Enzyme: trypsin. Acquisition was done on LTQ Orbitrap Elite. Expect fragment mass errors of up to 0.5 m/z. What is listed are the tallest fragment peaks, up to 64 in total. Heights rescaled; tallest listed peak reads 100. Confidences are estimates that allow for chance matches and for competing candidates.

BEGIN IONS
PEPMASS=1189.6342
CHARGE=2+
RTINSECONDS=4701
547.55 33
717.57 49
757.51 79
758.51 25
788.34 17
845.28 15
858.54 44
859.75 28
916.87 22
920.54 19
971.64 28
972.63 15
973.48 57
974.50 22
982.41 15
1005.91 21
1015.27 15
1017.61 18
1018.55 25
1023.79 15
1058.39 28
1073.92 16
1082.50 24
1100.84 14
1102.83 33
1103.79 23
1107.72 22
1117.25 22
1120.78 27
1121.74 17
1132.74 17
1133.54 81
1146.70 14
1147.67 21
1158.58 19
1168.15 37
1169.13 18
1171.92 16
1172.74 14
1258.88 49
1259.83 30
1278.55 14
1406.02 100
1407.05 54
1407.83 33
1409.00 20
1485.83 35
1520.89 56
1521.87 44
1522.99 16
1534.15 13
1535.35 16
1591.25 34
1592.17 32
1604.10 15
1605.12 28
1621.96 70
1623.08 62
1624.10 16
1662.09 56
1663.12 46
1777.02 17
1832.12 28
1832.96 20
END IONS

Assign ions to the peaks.
y5 547.55, b6 717.57, y7 757.51, y7 iso1 758.51, b7 788.34, y8 858.54, b17++ 916.87, y9 971.64, y9 iso1 972.63, b9 973.48, b9 iso1 974.50, y18++ 982.41, y19++ 1017.61, b19++ 1023.79, y20++ 1082.50, y10 1100.84, b10-H2O 1102.83, b10 1120.78, b10 iso1 1121.74, y12 1258.88, y12 iso1 1259.83, b12 1278.55, y13 1406.02, y13 iso1 1407.05, b14 1520.89, b14 iso1 1521.87, y14 1534.15, y15 1591.25, y15 iso1 1592.17, b15 1621.96, b15 iso1 1623.08, y16 1662.09, y16 iso1 1663.12, y17 1777.02, b17 1832.12, b17 iso1 1832.96

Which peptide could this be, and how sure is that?
SKEAWDAGKFASEITPITISVK
ID confidence: secure
Other candidates: none